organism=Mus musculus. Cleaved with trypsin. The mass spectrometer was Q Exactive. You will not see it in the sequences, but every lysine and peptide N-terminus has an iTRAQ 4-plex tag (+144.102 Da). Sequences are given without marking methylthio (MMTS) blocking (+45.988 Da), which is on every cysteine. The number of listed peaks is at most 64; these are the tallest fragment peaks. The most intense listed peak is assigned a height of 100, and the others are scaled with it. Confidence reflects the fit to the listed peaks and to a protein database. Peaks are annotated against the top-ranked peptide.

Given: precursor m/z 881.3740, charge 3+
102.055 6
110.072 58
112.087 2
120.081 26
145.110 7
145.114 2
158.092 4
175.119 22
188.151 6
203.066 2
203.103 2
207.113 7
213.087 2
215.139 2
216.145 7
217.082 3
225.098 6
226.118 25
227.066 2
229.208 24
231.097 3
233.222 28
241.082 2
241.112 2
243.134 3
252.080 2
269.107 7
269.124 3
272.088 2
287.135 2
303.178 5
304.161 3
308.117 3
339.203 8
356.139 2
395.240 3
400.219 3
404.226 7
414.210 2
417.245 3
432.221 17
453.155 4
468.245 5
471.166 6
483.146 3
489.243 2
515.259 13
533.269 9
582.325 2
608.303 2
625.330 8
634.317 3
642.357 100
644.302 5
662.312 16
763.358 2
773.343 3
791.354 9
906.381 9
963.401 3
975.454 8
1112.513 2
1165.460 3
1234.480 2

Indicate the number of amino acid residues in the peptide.
Residues: 22.

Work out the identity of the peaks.
  175.119 y1
  304.161 y2
  417.245 y3
  642.357 y5
  975.454 y8
  1112.513 y9
  216.145 b1
  303.178 b2
  432.221 b3
  533.269 b4
  662.312 b5
  791.354 b6
  906.381 b7
  963.401 b8
  1165.460 b10
  158.092 y1-NH3
  287.135 y2-NH3
  400.219 y3-NH3
  625.330 y5-NH3
  414.210 b3-H2O
  515.259 b4-H2O
  644.302 b5-H2O
  773.343 b6-H2O
  188.151 a1
  404.226 a3
  634.317 a5
  763.358 a6
  203.066 SD internal
  203.103 ET-CO internal
  213.087 DP internal
  215.139 LE-CO internal
  217.082 SE internal
  225.098 HS internal
  226.118 PQ internal
  231.097 ET internal
  241.112 MH-CO internal
  243.134 LE internal
  269.107 MH internal
  339.203 PQL internal
  356.139 MHS internal
  468.245 PQLE internal
  471.166 HSMD internal
  102.055 Imm-E
  110.072 Imm-H
  112.087 Imm-R-NH3
  120.081 Imm-F
  145.110 whole tag

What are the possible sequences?
ASETEEN[Deamidated]GSDSFMHSMDPQLER
Conf.: 99%

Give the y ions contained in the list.
y1, y2, y3, y5, y8 and y9.

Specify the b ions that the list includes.
b1, b2, b3, b4, b5, b6, b7, b8 and b10.

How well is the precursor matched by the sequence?
The theoretical m/z is 881.3749, which gives an error of -1.1 ppm.